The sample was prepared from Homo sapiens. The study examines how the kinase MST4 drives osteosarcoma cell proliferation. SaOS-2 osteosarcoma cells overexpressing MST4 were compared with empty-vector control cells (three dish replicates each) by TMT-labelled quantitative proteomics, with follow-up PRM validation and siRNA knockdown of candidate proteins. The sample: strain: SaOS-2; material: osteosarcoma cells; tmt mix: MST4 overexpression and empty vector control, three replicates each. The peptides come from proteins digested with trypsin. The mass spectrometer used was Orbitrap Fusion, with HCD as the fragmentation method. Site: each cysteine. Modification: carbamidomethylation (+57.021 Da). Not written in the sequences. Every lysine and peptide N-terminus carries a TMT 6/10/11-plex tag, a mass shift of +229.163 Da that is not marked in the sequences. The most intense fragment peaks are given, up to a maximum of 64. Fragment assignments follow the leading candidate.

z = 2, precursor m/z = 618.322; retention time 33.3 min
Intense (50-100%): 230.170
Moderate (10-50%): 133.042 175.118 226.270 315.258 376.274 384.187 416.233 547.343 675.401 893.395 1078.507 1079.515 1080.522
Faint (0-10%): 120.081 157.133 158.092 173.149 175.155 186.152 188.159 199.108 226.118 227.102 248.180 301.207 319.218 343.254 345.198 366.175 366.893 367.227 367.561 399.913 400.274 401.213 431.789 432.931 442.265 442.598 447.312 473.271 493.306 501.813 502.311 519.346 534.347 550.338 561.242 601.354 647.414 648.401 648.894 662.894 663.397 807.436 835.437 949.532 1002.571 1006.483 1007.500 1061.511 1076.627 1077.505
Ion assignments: y1 +R = 175.118, y3 +PE = 401.213, y4 +C = 561.242, y7 +GFQ = 893.395, b1 +I = 343.254, b2 +G = 400.274, b3 +F = 547.343, b4 +Q = 675.401, b5 +C = 835.437, y1-NH3 = 158.092, y3-NH3 = 384.187, a1 = 315.258, a3 = 519.346, a5 = 807.436, F immonium = 120.081, C(cam) immonium = 133.042, intact tag = 230.170
Call: IGFQCPER
ID confidence: 0.99
Molecular formula: C51[13C]4H87N14[15N]O15S
Calculated mass: 1234.6331 Da
Intensity explained: 43%
Bond coverage: 6 of 7
From protein: Protein shisa-2 homolog (SHISA2, Q6UWI4)
Position in protein: 50-57
Stretches of unproven order: P6-E7